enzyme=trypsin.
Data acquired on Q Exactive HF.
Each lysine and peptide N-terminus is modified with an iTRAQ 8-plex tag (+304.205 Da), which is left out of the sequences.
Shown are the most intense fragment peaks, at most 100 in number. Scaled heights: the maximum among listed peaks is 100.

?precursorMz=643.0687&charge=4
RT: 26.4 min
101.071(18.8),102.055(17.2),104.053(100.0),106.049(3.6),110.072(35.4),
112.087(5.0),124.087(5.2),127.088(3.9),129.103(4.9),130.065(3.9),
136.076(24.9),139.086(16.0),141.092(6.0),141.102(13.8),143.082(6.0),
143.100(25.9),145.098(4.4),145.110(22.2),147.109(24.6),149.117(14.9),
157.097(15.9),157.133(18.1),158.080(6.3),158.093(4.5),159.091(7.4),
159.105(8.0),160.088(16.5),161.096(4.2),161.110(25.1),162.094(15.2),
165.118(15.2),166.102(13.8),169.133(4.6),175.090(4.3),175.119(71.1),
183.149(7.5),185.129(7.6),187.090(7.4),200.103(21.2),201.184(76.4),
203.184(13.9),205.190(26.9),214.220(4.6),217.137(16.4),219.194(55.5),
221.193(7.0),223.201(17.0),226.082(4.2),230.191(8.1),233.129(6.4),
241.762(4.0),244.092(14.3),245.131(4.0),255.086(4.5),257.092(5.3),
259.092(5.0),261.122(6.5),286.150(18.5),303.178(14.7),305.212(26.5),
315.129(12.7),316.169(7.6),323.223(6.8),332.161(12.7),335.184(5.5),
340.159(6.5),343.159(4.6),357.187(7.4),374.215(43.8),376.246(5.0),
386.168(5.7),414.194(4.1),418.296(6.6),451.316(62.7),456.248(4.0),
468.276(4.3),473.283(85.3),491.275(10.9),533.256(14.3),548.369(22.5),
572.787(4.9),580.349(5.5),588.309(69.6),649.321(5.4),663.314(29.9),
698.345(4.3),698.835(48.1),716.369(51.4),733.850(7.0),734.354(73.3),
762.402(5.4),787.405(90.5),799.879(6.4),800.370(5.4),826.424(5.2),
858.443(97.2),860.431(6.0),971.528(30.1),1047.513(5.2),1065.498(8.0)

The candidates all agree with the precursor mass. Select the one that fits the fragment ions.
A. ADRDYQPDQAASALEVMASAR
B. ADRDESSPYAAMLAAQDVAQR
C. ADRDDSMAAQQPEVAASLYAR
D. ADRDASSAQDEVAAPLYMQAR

B
The matched b and y ions number 4 for A, 17 for B, 4 for C and 5 for D.

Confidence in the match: 99%
Ions assigned:
104.053 → M immonium
858.443 → y8+
787.405 → y7+
473.283 → y4+
734.354 → b11++
175.119 → y1+
588.309 → y5+
716.369 → y6+
698.835 → b10++
374.215 → y3+
971.528 → y9+
663.314 → b9++
305.212 → cleaved tag
136.076 → Y immonium
200.103 → internal-AQ
101.071 → Q immonium
286.150 → y2-NH3+
157.133 → internal-LA-CO
102.055 → E immonium
217.137 → internal-ML-CO
303.178 → y2+
244.092 → internal-QD
533.256 → b7++
315.129 → internal-AQD
332.161 → internal-PYA
491.275 → b2+
316.169 → internal-AML
185.129 → internal-LA
357.187 → y3-NH3+
261.122 → internal-PY
799.879 → b12++
233.129 → internal-PY-CO
143.082 → internal-AA
386.168 → internal-AAQD
762.402 → b4+
376.246 → b1+
112.087 → R-NH3 immonium
343.159 → internal-QDV
158.093 → y1-NH3+
245.131 → internal-ML